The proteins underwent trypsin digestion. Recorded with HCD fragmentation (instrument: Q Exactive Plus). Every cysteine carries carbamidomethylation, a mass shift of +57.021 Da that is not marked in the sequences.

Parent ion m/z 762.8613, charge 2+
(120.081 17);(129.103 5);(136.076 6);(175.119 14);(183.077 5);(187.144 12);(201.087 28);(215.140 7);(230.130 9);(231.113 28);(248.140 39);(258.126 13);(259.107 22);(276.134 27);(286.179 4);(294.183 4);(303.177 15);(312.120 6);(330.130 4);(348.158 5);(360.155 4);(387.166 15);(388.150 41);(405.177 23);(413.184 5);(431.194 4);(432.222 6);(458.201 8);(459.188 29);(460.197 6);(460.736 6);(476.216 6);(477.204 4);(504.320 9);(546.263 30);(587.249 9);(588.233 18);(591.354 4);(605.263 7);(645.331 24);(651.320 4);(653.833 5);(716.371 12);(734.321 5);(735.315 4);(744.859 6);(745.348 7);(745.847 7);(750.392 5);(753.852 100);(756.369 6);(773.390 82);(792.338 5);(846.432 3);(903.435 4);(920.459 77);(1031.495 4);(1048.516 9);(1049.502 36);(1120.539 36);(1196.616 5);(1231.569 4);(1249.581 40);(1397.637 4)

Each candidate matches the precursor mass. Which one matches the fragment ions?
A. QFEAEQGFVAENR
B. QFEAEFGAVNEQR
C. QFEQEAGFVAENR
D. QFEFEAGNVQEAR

B.

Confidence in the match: 0.99
Marked peaks: 120.081 imm(F) | 175.119 y1 | 183.077 int(EA-H2O) | 201.087 int(EA) | 248.140 a2 | 258.126 b2-H2O | 259.107 b2-NH3 | 276.134 b2 | 303.177 y2 | 312.120 int(EAE-H2O) | 330.130 int(EAE) | 348.158 int(FEA) | 387.166 b3-H2O | 388.150 b3-NH3 | 405.177 b3 | 432.222 y3 | 458.201 b4-H2O | 459.188 b4-NH3 | 460.736 y8^2 | 476.216 b4 | 546.263 y4 | 587.249 b5-H2O | 588.233 b5-NH3 | 605.263 b5 | 645.331 y5 | 716.371 y6 | 734.321 b6-H2O | 753.852 prec-H2O^2 | 756.369 y7-NH3 | 773.390 y7 | 903.435 y8-NH3 | 920.459 y8 | 1031.495 y9-H2O | 1049.502 y9 | 1120.539 y10 | 1231.569 y11-H2O | 1249.581 y11